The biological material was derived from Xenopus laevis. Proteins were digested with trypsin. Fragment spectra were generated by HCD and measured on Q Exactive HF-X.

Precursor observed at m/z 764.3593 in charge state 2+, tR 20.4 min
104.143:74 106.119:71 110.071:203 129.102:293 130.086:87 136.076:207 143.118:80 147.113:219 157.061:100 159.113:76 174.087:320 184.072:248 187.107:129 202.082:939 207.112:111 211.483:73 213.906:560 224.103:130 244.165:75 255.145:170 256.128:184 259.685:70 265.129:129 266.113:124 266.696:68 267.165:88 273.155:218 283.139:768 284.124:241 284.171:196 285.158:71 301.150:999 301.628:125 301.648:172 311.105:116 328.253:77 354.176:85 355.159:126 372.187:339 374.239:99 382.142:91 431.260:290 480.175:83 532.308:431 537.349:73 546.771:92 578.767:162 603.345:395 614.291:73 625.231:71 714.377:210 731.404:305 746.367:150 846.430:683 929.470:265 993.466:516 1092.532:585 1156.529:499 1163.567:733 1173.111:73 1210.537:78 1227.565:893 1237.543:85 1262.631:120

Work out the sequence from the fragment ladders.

Since the precursor at m/z 764.3593 has charge 2+, its neutral mass is 1526.704 Da.

y ladder from the C-terminus, baseline water + proton = 19.018:
y1 147.113: +128.095 = K
y3 374.239: +227.126 = a gap (could be A + R, or L/I + N, or Q + V, in either order)
y4 431.260: +57.021 = G
y5 532.308: +101.048 = T
y6 603.345: +71.037 = A
y7 731.404: +128.059 = Q
y8 846.430: +115.026 = D
y9 993.466: +147.036 = M(+15.99)
y10 1156.529: +163.063 = Y
y11 1227.565: +71.036 = A
Last y ion to MH+: 300.15 = an unresolved gap

b ions read from the N-terminal end; the starting point is a proton (1.007):
b2 202.082: +201.075 = a gap (could be N + S, in either order)
b3 301.150: +99.068 = V
b4 372.187: +71.037 = A

The steps fix (201.075 Da)VAYM(ox)DQATG(227.126 Da)K, where a mass stands for residues that they leave open.

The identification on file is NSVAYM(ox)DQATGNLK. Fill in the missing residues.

Gap 201.075 -> NS (201.075)
Gap 227.126 -> NL (227.127)
Total: 1526.704 Da calculated, 1526.704 Da from the precursor.

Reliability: very strong, 99%
Matched peaks: 129.102 y1-H2O; 130.086 y1-NH3; 136.076 immonium Y; 147.113 y1; 159.113 internal-SV-CO; 174.087 a2; 184.072 b2-H2O; 187.107 internal-SV; 202.082 b2; 273.155 a3; 283.139 b3-H2O; 284.124 b3-NH3; 285.158 internal-GNL; 301.150 b3; 311.105 internal-YM(ox); 354.176 b4-H2O; 355.159 b4-NH3; 372.187 b4; 374.239 y3; 382.142 internal-AYM(ox); 431.260 y4; 532.308 y5; 546.771 y10-CH4SO++; 578.767 y10++; 603.345 y6; 614.291 y11++; 714.377 y7-NH3; 731.404 y7; 846.430 y8; 929.470 y9-CH4SO; 993.466 y9; 1092.532 y10-CH4SO; 1156.529 y10; 1163.567 y11-CH4SO; 1210.537 y11-NH3; 1227.565 y11; 1262.631 y12-CH4SO